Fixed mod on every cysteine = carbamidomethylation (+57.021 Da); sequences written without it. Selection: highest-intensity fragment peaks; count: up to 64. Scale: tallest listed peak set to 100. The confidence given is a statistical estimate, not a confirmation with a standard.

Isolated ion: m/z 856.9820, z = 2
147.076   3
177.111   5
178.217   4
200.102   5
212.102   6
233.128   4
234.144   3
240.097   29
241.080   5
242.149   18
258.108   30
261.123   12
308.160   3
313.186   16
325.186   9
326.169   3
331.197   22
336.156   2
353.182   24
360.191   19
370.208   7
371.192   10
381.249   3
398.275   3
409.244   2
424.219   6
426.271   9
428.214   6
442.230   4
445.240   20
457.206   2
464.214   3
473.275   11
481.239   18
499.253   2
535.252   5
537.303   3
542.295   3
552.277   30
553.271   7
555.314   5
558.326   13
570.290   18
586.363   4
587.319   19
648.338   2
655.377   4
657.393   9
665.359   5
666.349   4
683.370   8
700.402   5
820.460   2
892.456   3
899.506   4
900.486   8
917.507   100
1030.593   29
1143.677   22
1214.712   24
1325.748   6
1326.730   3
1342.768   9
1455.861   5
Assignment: EQLQALIPYVLNPSK
Certainty: 0.99
Theoretical neutral mass: 1711.9509 Da
Precursor error: -0.8 ppm
Stretches of unproven order: E1-Q2, S14-K15
Labelled peaks: 234.144 -> y2 | 331.197 -> y3 | 445.240 -> y4 | 558.326 -> y5 | 657.393 -> y6 | 820.460 -> y7 | 917.507 -> y8 | 1030.593 -> y9 | 1143.677 -> y10 | 1214.712 -> y11 | 1342.768 -> y12 | 1455.861 -> y13 | 258.108 -> b2 | 371.192 -> b3 | 499.253 -> b4 | 570.290 -> b5 | 683.370 -> b6 | 313.186 -> y3-H2O | 428.214 -> y4-NH3 | 899.506 -> y8-H2O | 900.486 -> y8-NH3 | 1325.748 -> y12-NH3 | 240.097 -> b2-H2O | 241.080 -> b2-NH3 | 353.182 -> b3-H2O | 481.239 -> b4-H2O | 552.277 -> b5-H2O | 665.359 -> b6-H2O | 666.349 -> b6-NH3 | 542.295 -> a5 | 655.377 -> a6 | 200.102 -> internal QA | 212.102 -> internal NP | 233.128 -> internal PY-CO | 242.149 -> internal QL | 261.123 -> internal PY | 325.186 -> internal LNP | 360.191 -> internal PYV | 370.208 -> internal QLQ | 426.271 -> internal LQAL | 473.275 -> internal IPYV | 587.319 -> internal PYVLN

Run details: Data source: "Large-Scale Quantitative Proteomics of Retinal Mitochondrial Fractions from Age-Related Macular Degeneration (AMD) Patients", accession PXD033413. The sample was prepared from Homo sapiens. Experimental condition: material: retinal pigment epithelium, organelle-enriched fraction; clinical group: early AMD (Minnesota Grading System stage 2). The protease here was trypsin. Note that the instrument was Orbitrap Fusion Lumos.